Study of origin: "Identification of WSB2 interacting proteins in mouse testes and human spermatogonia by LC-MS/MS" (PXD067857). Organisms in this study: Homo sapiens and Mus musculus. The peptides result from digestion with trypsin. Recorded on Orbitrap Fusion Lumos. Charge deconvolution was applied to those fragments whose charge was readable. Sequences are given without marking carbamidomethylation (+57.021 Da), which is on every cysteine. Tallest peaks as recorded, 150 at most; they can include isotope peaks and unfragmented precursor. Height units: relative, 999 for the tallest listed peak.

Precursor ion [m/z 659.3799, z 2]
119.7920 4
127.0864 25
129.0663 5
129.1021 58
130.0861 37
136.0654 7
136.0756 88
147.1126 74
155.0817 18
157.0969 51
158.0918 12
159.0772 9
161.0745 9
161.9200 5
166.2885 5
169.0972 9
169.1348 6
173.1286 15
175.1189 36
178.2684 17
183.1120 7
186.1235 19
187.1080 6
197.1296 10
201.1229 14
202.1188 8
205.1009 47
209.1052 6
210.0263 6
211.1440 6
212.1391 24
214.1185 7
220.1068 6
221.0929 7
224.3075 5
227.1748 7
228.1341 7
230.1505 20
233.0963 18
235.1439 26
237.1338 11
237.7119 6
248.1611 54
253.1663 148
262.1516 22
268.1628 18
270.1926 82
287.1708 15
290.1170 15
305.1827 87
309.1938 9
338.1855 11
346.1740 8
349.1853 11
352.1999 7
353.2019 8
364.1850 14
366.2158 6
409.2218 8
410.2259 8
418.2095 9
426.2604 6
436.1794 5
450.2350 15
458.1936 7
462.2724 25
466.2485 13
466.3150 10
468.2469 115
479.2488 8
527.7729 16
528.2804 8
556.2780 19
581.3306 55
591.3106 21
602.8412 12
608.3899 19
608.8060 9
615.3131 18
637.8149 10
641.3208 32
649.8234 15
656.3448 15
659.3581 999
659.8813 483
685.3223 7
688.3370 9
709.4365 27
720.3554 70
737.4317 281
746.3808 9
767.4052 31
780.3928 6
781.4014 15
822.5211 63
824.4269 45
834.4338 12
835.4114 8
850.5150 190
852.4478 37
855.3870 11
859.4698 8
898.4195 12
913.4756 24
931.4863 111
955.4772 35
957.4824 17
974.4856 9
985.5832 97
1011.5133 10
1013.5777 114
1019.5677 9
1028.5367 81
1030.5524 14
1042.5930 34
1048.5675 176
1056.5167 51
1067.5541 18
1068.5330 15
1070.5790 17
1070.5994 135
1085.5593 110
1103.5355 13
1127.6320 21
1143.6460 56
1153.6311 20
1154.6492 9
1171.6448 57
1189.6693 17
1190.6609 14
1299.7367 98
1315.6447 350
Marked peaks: nothing assigned
Candidates: unassigned
Observed mass: 1316.745 Da